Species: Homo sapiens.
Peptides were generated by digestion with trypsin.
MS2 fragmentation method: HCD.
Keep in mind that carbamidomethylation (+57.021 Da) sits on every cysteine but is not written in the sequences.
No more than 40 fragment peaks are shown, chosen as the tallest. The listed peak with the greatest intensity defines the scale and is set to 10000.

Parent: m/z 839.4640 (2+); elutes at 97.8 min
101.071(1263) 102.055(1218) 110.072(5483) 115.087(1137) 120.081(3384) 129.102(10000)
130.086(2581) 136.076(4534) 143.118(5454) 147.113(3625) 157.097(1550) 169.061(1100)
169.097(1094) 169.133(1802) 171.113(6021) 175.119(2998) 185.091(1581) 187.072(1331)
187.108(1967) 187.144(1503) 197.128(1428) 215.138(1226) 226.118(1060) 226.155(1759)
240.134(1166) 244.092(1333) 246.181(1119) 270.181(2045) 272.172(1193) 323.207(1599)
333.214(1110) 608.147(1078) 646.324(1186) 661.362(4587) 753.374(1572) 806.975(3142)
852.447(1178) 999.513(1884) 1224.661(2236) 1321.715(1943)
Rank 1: AVVSPPKFVFGSESVK, near certain
PTMs: none
Chemical formula: C79H124N18O22
Error: -0.2 ppm
Neutral mass: 1676.913 Da
Order not fixed by the main ion series: A1-V2, P6-K7, F10-E13
Ion assignments:
ion	m/z
y1-H2O+	129.102
b2+	171.113
a2+	143.118
y12++	661.362
y1+	147.113
imm(F)	120.081
y1-NH3+	130.086
y11+	1224.661
b3+	270.181
VS internal	187.108
y12+	1321.715
y9+	999.513
PK internal	226.155
PPK internal	323.207
SP internal	185.091
y7+	753.374
SP-CO internal	157.097
imm(E)	102.055
y8+	852.447
y2+	246.181
y3+	333.214
VS-H2O internal	169.097